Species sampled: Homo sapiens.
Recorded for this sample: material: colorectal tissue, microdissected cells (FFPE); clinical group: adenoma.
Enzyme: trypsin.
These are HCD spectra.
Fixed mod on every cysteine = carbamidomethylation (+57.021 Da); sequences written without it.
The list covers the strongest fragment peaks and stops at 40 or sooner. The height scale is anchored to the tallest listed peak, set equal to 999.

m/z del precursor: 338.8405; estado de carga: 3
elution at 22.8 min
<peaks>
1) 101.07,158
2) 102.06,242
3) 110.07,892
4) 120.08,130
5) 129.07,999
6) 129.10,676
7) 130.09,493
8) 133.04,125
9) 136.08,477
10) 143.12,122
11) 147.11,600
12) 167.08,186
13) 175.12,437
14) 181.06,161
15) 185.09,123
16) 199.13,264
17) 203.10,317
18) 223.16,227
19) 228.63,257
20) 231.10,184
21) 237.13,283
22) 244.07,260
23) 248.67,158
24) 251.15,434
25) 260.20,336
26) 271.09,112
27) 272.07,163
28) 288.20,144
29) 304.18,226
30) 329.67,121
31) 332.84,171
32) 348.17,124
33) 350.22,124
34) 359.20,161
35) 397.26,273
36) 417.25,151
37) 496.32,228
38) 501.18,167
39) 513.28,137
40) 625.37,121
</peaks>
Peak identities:
  147.11 y1
  260.20 y2
  397.26 y3
  199.13 y3^2
  496.32 y4
  248.67 y4^2
  625.37 y5
  129.10 y1-H2O
  130.09 y1-NH3
  304.18 y5-H2O^2
  271.09 b2-H2O
  272.07 b2-NH3
  501.18 b4-H2O
  101.07 a1
  332.84 prec-H2O^3
  350.22 internal VHL
  102.06 immonium E
  110.07 immonium H
  133.04 immonium C(cam)
Peptide: QCTEVHLK (confidence 0.99)
Modifications: only the fixed ones; Backbone bonds with an ion: 5 of 7; Protein match: Protein argonaute-2 (AGO2, Q9UKV8); Protein's organism: Homo sapiens; Measured neutral mass: 1013.500 Da; Stretches of unproven order: Q1-T3